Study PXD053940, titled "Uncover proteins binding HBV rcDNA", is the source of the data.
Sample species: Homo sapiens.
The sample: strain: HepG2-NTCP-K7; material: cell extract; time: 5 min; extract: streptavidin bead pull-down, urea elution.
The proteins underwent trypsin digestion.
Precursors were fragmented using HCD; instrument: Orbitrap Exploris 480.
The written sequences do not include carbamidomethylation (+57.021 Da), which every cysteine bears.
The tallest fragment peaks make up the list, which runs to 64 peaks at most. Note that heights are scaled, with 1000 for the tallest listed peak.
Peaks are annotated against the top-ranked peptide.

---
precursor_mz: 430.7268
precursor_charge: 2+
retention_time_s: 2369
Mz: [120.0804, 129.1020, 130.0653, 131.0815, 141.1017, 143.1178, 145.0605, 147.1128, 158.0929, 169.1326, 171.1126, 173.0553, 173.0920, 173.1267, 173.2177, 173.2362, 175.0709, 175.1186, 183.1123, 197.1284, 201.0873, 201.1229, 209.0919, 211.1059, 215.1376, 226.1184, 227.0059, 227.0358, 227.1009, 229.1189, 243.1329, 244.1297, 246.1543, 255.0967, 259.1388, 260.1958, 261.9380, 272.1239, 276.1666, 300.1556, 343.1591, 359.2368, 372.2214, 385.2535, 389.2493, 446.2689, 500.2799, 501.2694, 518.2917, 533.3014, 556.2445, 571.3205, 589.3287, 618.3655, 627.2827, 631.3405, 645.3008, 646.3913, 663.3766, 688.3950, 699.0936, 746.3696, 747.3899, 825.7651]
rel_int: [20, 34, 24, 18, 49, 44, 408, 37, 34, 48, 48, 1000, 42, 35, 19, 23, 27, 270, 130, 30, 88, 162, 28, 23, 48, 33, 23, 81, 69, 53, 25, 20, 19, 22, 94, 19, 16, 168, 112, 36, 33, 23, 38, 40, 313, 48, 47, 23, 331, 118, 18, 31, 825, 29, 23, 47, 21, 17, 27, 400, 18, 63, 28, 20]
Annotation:
  175.1186 y1 +R
  276.1666 y2 +T
  389.2493 y3 +L
  518.2917 y4 +E
  589.3287 y5 +A
  688.3950 y6 +V
  173.0553 b1 +(+43.01)-E
  272.1239 b2 +V
  343.1591 b3 +A
  158.0929 y1-NH3
  259.1388 y2-NH3
  372.2214 y3-NH3
  500.2799 y4-H2O
  501.2694 y4-NH3
  571.3205 y5-H2O
  145.0605 a1
  244.1297 a2
  143.1178 VA-CO internal
  171.1126 VA internal
  173.0920 AE-CO internal
  197.1284 LT-H2O internal
  201.0873 AE internal
  215.1376 LT internal
  243.1329 EL internal
  300.1556 VAE internal
Proposed peptides:
1. (+43.01)-EVAELTR (high)
Chemical formula: C35H61N11O14 | Precursor mass error: -1.0 ppm | Matched intensity: 74% | Bonds covered: 6 of 6 | Source protein: Spectrin beta chain, non-erythrocytic 1 (SPTBN1, Q01082) | Organism: Homo sapiens | Precursor neutral mass: 859.439 Da | Residues whose order the peaks leave open: none